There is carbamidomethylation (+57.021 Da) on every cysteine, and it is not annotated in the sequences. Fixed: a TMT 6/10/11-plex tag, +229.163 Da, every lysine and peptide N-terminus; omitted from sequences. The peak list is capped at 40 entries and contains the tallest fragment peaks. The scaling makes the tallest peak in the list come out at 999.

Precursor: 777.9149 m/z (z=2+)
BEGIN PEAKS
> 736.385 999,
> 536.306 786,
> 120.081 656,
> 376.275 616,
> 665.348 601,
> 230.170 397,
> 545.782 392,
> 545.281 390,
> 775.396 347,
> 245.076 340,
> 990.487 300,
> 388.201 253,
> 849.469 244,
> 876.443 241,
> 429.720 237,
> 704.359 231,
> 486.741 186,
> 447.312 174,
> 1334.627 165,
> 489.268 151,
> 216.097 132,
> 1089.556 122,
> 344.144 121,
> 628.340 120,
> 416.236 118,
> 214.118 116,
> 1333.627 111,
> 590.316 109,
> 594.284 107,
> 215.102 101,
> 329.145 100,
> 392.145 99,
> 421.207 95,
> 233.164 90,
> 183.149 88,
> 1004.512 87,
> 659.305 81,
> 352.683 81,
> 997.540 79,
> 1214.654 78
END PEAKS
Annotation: 120.081 [Imm-F] | 230.170 [tag ion] | 376.275 [y1] | 416.236 [b2] | 447.312 [y2]
Candidate peptides:
1) ADFMALDDAK - 90%
PTMs: only the fixed ones | Theoretical neutral mass: 1553.8165 Da | Explained intensity: 20% | Cleavages seen: 3 of 9 | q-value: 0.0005 | Protein match: Adenylyl-sulfate reductase subunit alpha (DQK91_00230, A0A6P1ZPA3) | Organism: Oceanidesulfovibrio marinus | Neutral mass: 1553.815 Da
Looks chimeric with: MQTNATNVDEFIAECK, charge 3, m/z 777.06; its peaks: 489.268 [b2] | 536.306 [y2] | 590.316 [b3] | 665.348 [y3] | 704.359 [b4] | 736.385 [y4] | 775.396 [b5] | 849.469 [y5] | 876.443 [b6] | 990.487 [b7] | 1089.556 [b8] | 1333.627 [b10]

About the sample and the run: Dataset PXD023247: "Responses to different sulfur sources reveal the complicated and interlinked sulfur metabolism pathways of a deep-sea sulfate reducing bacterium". The specimen is from Oceanidesulfovibrio marinus. Conditions of this sample: run type: fraction series; strain: CS1; material: cells. Proteins were digested with trypsin. Measured on Q Exactive Plus (HCD).